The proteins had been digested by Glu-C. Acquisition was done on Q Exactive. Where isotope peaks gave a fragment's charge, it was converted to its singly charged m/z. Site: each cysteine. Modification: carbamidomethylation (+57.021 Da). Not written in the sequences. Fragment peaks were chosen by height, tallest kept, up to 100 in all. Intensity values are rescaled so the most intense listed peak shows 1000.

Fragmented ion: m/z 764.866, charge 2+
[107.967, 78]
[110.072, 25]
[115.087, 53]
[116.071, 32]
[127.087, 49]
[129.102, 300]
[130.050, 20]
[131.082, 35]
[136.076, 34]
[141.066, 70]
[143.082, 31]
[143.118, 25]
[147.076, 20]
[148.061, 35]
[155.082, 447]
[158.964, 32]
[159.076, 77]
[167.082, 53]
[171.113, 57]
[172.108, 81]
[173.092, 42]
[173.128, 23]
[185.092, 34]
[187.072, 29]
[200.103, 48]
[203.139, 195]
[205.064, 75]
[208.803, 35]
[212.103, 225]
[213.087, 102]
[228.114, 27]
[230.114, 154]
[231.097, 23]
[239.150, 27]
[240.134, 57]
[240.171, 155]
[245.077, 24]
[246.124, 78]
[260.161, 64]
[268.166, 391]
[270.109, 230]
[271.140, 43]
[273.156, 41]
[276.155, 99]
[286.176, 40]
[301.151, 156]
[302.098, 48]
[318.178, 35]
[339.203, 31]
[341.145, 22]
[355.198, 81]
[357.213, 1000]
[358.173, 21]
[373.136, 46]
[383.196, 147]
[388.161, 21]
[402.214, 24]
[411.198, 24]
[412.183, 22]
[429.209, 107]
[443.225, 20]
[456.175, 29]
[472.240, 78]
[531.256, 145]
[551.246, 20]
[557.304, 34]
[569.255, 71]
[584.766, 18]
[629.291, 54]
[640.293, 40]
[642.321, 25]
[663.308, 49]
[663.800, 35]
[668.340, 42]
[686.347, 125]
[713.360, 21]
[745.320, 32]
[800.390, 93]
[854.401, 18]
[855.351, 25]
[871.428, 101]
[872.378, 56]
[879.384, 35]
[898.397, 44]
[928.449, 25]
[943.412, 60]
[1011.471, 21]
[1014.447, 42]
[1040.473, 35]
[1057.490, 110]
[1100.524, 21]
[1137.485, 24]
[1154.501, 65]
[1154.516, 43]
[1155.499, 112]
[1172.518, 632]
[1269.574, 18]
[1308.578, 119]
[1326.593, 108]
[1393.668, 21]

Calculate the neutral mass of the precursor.
1527.717 Da, the result of (m/z minus 1.00728) times 2.

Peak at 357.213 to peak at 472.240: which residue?
Subtraction gives 115.027, which matches the residue mass of aspartate (D) (115.027).

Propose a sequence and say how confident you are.
ASAAQKENAGEDPGLA 99%

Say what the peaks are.
y2 at 203.139; y3 at 260.161; y4 at 357.213; y5 at 472.240; y11 at 1100.524; b2 at 159.076; b3 at 230.114; b4 at 301.151; b5 at 429.209; b6 at 557.304; b7 at 686.347; b8 at 800.390; b9 at 871.428; b10 at 928.449; b11 at 1057.490; b12 at 1172.518; b13 at 1269.574; b14 at 1326.593; b14^2+ at 663.800; y4-18 at 339.203; y7-18 at 640.293; b2-18 at 141.066; b3-18 at 212.103; b5-18 at 411.198; b5-17 at 412.183; b7-18 at 668.340; b9-17 at 854.401; b11-17 at 1040.473; b12-18 at 1154.501; b12-17 at 1155.499; b14-18 at 1308.578; a2 at 131.082; a4 at 273.156; int AA-28 at 115.087; int PG-28 at 127.087; int AA at 143.082; int GL-28 at 143.118; int PG at 155.082; int GL at 171.113; int AQ-28 at 172.108; int DP-28 at 185.092; int GE at 187.072; int AQ at 200.103; int DP at 213.087; int ED at 245.077; int PGL at 268.166; int DPG at 270.109; int AAQ at 271.140; int GED at 302.098; int SAAQ at 358.173; int AGED at 373.136; int DPGL at 383.196; int KENA at 443.225